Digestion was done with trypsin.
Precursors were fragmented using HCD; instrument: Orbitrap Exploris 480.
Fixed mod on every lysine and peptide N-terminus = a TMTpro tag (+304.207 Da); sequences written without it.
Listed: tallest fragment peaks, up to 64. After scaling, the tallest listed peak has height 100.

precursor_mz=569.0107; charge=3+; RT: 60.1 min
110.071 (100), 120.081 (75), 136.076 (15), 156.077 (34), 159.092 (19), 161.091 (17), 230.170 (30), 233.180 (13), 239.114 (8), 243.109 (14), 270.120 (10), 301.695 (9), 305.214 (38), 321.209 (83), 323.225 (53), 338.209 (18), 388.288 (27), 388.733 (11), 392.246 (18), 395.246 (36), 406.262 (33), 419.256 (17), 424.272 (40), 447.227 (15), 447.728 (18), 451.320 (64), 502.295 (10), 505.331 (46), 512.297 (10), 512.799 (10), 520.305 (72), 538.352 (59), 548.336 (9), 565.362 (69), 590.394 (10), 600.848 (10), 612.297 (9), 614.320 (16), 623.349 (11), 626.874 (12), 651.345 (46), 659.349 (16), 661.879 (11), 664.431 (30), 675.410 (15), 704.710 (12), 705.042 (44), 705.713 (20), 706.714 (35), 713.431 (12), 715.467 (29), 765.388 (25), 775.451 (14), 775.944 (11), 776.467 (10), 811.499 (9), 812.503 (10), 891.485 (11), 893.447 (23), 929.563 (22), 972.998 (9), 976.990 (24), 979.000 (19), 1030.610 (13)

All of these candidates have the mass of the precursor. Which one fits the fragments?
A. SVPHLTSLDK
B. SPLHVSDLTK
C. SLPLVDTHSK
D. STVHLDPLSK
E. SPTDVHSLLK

SLPLVDTHSK, candidate C. The number of matched b and y ions is 2 for A, 2 for B, 12 for C, 3 for D and 2 for E.

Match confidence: near certain, 99%
Assigned peaks: 110.071 imm(H) | 451.320 y1 | 538.352 y2 | 505.331 b2 | 305.214 whole tag | 715.467 b4 | 929.563 b6 | 392.246 b1 | 338.209 y3 2+ | 675.410 y3 | 1030.610 b7 | 891.485 y5 | 388.733 y4 2+ | 600.848 y8 2+